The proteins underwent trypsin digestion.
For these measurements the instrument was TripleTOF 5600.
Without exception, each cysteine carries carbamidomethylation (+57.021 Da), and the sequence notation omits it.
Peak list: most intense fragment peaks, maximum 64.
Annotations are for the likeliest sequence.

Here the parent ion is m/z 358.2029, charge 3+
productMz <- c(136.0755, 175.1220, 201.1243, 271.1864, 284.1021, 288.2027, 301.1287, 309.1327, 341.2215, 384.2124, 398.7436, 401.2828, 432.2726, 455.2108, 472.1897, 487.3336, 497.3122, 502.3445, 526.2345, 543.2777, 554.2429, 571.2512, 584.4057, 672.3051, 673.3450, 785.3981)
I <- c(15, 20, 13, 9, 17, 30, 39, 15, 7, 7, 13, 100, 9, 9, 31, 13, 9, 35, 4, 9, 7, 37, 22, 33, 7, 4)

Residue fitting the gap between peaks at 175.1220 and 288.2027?
The gap equals 113.0807 and corresponds to leucine or isoleucine (L/I), which has a residue mass of 113.0841.

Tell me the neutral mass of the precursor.
Multiplying (m/z − 1.00728) by 3 gives a neutral mass of 1071.587 Da.

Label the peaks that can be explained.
{"y3": 401.2828, "b2": 301.1287, "b5": 571.2512, "y4": 502.3445, "b6": 672.3051, "b4": 472.1897, "y2": 288.2027, "y1": 175.1220, "Y immonium": 136.0755, "int(VT)": 201.1243, "b5-NH3": 554.2429, "b7": 785.3981}

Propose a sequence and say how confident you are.
YHGNVTLLR (99%)

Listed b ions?
b2, b4, b5, b6 and b7.